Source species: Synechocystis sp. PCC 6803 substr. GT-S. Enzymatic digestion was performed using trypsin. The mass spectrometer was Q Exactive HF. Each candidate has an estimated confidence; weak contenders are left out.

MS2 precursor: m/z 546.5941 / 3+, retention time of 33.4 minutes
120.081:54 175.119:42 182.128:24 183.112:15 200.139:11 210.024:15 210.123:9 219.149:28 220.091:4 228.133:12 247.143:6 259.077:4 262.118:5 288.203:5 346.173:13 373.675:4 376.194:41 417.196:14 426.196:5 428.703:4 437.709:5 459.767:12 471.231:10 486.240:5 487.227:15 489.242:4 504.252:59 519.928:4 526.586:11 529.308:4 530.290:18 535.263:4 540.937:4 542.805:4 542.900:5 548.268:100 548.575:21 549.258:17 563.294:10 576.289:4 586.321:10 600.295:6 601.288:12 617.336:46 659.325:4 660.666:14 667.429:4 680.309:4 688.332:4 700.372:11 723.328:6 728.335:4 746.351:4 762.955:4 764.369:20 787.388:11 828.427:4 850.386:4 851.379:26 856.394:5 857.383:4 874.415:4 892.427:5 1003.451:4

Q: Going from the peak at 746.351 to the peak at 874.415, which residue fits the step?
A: The gap is 128.064, which matches glutamine (Q), residue mass 128.059.

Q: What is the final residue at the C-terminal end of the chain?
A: It is arginine (R).

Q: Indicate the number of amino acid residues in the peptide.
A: 13 residues.

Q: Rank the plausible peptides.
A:
* QVFNEQQM[+15.9949]IQSNR (almost certain, 99%)

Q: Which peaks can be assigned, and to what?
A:
| m/z | ion |
|---|---|
| 504.252 | y4 |
| 120.081 | imm. F |
| 617.336 | y5 |
| 175.119 | y1 |
| 376.194 | y3 |
| 219.149 | internal-VF-CO |
| 764.369 | y6 |
| 487.227 | y4-NH3 |
| 228.133 | b2 |
| 200.139 | a2 |
| 700.372 | y6-CH4SO |
| 471.231 | b4-H2O |
| 210.123 | b2-H2O |
| 247.143 | internal-VF |
| 892.427 | y7 |
| 856.394 | b7-H2O |
| 262.118 | internal-FN |
| 437.709 | y7-H2O++ |
| 486.240 | y4-H2O |
| 828.427 | y7-CH4SO |
| 746.351 | b6 |
| 857.383 | b7-NH3 |
| 728.335 | b6-H2O |
| 874.415 | b7 |
| 1003.451 | y8-NH3 |
| 489.242 | b4 |

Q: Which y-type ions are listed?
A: y1, y3, y4, y5, y6 and y7.

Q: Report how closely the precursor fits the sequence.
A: Theoretical m/z 546.5949; mass error -1.4 ppm.